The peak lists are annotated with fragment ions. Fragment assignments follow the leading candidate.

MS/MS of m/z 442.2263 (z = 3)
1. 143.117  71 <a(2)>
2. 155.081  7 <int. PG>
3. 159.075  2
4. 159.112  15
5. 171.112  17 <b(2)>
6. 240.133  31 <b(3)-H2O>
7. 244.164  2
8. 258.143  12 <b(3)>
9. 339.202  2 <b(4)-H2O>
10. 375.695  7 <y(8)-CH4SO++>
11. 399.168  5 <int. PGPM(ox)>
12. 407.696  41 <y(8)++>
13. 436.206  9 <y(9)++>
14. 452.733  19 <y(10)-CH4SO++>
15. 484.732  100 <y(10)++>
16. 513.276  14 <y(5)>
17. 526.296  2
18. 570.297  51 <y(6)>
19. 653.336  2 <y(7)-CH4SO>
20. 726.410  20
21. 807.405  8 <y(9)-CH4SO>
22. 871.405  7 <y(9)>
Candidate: GISVPGPM(ox)GPSGPR, medium, 70% or GISVPGP(ox)MGPSGPR, very low, 25%
The peaks do not settle the modification site.
Protein's organism: Homo sapiens

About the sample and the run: Source organism: Homo sapiens. Experimental condition: extract: SP3 protein extraction, tryptic peptides. The proteins underwent trypsin digestion. The mass spectrometer used for acquisition was Q Exactive.